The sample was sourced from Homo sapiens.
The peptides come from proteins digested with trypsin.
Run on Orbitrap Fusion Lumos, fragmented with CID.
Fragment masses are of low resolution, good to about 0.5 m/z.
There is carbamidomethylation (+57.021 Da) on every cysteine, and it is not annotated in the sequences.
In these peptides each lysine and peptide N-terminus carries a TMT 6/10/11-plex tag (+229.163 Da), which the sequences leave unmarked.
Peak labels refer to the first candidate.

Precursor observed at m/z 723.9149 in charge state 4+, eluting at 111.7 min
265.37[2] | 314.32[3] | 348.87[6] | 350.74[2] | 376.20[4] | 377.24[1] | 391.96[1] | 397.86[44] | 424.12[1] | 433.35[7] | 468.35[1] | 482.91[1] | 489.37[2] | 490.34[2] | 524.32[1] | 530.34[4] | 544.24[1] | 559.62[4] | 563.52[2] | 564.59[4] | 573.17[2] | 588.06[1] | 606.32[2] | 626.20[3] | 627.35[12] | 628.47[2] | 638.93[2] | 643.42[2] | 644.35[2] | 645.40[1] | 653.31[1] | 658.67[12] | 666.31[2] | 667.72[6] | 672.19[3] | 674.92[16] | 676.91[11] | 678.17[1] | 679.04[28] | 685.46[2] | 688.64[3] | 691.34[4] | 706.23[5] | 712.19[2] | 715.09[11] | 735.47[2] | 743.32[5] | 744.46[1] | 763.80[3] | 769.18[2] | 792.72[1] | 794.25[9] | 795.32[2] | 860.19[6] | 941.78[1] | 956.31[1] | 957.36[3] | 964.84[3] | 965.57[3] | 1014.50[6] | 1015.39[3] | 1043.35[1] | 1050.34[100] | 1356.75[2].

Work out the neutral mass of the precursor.
Evaluating 4 × (m/z − 1.00728) gives 2891.630 Da.

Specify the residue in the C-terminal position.
Lysine, K.

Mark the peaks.
m/z 348.87: y5-H3PO4^2
m/z 376.20: y1
m/z 397.86: y5^2
m/z 530.34: y3
m/z 679.04: b8^2
m/z 715.09: y17-H3PO4^3
m/z 769.18: y13^2
m/z 794.25: y5
m/z 795.32: y5 M+1
m/z 860.19: b12^2
m/z 1014.50: b15^2
m/z 1050.34: b16^2

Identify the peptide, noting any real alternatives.
FGAFALYKPPPAPLVAPS[+79.9663]PGK
Confidence: 99%

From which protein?
Chromobox protein homolog 6 (CBX6, O95503), residues 229 to 249.

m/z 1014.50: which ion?
The m/z 1014.50 peak is b15^2, meaning the first 15 residues (FGAFALYKPPPAPLV), charge 2+.

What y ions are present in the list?
y1, y3, y5 and y13.